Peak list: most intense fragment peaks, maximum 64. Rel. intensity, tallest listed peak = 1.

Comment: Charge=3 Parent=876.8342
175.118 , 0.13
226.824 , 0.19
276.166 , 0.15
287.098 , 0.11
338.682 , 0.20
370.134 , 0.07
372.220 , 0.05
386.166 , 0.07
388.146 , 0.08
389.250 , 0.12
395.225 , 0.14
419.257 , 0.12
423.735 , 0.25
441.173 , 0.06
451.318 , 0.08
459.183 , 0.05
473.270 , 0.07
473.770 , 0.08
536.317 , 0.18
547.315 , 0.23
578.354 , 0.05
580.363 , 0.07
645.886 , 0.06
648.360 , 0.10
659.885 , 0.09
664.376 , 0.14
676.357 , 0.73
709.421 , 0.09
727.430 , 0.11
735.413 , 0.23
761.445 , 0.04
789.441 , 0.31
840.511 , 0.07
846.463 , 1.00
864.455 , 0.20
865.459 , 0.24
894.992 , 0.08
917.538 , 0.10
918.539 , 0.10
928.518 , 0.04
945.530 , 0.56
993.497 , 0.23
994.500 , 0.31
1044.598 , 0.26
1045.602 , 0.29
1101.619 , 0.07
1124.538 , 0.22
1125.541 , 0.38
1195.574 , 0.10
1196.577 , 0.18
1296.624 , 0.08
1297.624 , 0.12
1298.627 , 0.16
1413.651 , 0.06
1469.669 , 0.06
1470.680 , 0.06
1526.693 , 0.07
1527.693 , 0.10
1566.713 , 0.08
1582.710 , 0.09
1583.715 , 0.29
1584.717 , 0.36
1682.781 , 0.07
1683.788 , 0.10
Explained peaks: 451.318 [y1] | 578.354 [b5 2+] | 580.363 [y2] | 659.885 [b6 2+] | 709.421 [b7 2+] | 727.430 [y3] | 840.511 [y4] | 894.992 [b11 2+]
Interpretation: [+304.2071]-K[+304.2071]MISSYVGENALFEK[+304.2071]
Confidence in the match: 0.90
Mods: a TMTpro tag on the N-terminus, a TMTpro tag on K1 and a TMTpro tag on K15 | Chemical formula: C101[13C]21H197N21[15N]6O33S | Precursor mass error: -0.3 ppm | Intensity explained: 6% | From protein: 3-oxoacid CoA-transferase subunit A (Bd2096, Q6MLB8) | Species: Bdellovibrio bacteriovorus
Probably co-isolated: [+304.2071]-NQEIGVVGGGDTAMEEAQFLTR/3 at m/z 876.11, with 175.118 [y1] | 276.166 [y2] | 389.250 [y3] | 536.317 [y4] | 547.315 [b2] | 664.376 [y5] | 676.357 [b3] | 735.413 [y6] | 789.441 [b4] | 846.463 [b5] | 864.455 [y7] | 945.530 [b6] | 993.497 [y8] | 1044.598 [b7] | 1101.619 [b8] | 1124.538 [y9] | 1195.574 [y10] | 1296.624 [y11] | 1582.710 [y15]

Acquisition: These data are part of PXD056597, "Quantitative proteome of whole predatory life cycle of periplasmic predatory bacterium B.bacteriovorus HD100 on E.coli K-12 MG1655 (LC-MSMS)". Taxon: Bdellovibrio bacteriovorus HD100. The sample: strain: HD100 and K-12 MG1655; material: cell pellet; genotype: wild type; medium: Ca/HEPES buffer. The peptides result from digestion with trypsin. Acquisition was done on Orbitrap Fusion Lumos.